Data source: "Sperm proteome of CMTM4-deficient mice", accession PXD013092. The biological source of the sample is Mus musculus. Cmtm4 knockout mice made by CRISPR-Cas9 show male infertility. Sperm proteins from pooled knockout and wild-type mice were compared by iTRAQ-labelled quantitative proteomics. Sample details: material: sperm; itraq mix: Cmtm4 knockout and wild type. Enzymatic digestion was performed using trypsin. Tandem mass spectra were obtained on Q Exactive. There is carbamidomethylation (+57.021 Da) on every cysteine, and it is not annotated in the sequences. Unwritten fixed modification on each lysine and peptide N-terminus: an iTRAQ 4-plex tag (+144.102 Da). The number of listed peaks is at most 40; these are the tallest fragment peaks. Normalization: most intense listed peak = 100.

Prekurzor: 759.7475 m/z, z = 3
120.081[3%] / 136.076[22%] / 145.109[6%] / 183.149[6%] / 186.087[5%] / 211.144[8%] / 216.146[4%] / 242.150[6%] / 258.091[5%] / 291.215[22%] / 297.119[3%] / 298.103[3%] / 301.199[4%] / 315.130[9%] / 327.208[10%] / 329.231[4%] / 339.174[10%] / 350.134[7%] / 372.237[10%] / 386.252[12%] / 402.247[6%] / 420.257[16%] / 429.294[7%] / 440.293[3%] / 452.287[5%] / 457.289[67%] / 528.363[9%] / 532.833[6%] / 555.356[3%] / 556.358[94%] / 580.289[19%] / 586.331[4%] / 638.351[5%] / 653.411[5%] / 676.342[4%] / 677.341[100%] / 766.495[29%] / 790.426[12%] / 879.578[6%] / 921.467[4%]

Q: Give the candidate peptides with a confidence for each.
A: {"AIGAVPLIQGEYMIPCEK": "secure, 99%"}

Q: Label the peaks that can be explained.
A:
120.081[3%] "?" / 136.076[22%] "imm. Y" / 145.109[6%] "whole tag" / 183.149[6%] "int PL-CO" / 186.087[5%] "int QG" / 211.144[8%] "int PL" / 216.146[4%] "b(1)" / 242.150[6%] "int IQ" / 258.091[5%] "int PC" / 291.215[22%] "y(1)" / 297.119[3%] "int QGE-H2O" / 298.103[3%] "?" / 301.199[4%] "?" / 315.130[9%] "int QGE" / 327.208[10%] "?" / 329.231[4%] "b(2)" / 339.174[10%] "y(4)^2+" / 350.134[7%] "int GEY" / 372.237[10%] "?" / 386.252[12%] "b(3)" / 402.247[6%] "y(2)-H2O" / 420.257[16%] "y(2)" / 429.294[7%] "a(4)" / 440.293[3%] "?" / 452.287[5%] "int PLIQ" / 457.289[67%] "b(4)" / 528.363[9%] "a(5)" / 532.833[6%] "?" / 555.356[3%] "?" / 556.358[94%] "b(5)" / 580.289[19%] "y(3)" / 586.331[4%] "?" / 638.351[5%] "int PLIQGE" / 653.411[5%] "b(6)" / 676.342[4%] "?" / 677.341[100%] "y(4)" / 766.495[29%] "b(7)" / 790.426[12%] "y(5)" / 879.578[6%] "b(8)" / 921.467[4%] "y(6)"

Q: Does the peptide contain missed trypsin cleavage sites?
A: Count: 0.

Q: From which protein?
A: Cathepsin D (Ctsd, P18242), residues 312 to 329; number of other genes with the same peptide: 1.

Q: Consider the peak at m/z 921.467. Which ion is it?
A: Peak m/z 921.467 -> y(6): the last 6 residues (MIPCEK), charge 1+.